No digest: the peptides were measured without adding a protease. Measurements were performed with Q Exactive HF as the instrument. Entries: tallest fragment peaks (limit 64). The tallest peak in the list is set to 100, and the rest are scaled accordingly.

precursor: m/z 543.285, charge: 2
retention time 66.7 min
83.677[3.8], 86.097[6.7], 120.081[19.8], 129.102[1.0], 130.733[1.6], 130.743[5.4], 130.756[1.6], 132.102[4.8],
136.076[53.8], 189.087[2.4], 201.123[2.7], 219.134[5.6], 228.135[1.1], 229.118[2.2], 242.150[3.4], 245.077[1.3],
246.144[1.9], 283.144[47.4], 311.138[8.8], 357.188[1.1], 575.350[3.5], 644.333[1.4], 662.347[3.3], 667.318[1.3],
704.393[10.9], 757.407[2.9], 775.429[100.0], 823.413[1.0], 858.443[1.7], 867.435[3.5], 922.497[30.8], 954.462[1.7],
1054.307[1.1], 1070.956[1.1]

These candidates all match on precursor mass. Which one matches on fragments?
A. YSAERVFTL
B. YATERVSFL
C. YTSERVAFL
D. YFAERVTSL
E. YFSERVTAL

It's D: YFAERVTSL. Per candidate, the matched b and y ions number 3 for A, 3 for B, 3 for C, 10 for D and 5 for E.

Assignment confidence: confident
Ions assigned:
- y1, 132.102
- y2, 219.134
- y5, 575.350
- y6, 704.393
- y7, 775.429
- y8, 922.497
- b2, 311.138
- b5, 667.318
- b7, 867.435
- b8, 954.462
- y2-H2O, 201.123
- a2, 283.144
- internal TS, 189.087
- internal AER, 357.188
- imm(L/I), 86.097
- imm(F), 120.081
- imm(Y), 136.076